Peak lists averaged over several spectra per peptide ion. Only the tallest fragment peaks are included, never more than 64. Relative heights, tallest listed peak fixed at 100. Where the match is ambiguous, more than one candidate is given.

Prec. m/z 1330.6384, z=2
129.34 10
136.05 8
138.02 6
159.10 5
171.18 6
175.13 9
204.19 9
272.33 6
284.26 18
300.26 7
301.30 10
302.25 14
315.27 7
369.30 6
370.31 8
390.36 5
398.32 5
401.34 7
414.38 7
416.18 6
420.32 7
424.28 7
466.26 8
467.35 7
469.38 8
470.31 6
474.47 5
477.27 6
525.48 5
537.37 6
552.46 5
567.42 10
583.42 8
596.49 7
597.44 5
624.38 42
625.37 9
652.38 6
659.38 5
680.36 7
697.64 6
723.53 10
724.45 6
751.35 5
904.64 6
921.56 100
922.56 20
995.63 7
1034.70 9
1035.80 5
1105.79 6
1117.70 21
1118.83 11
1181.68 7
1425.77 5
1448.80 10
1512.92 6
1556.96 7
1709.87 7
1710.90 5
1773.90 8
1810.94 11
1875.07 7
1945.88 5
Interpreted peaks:
y1: 175.13
y3: 420.32
y4: 567.42
y5: 624.38
y6: 723.53
y8: 921.56
y9: 1034.70
y10: 1181.68
y12: 1425.77
y13: 1512.92
y16: 1773.90
y17: 1875.07
y18: 1945.88
b3: 302.25
b4: 401.34
y8-NH3: 904.64
b2-H2O: 171.18
b3-H2O: 284.26
y5 isotope: 625.37
y6 isotope: 724.45
y8 isotope: 922.56
y9 isotope: 1035.80
Ranked matches:
- TSLVNSIATGGFSEDM(ox)IPTVGFNMR - very strong, 98%
Formula: C114H182N30O39S2
Calculated monoisotopic mass: 2659.2622 Da
Matched intensity: 51%
Bonds covered: 15 of 24
Residues the ladder does not order: T1-L3, N5-I7, G10-F12, E14-D15, P18-T19, N23-M24

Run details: The biological material was derived from Zea mays. The spectra were recorded with HCD fragmentation. Expect fragment mass errors of up to 0.5 m/z.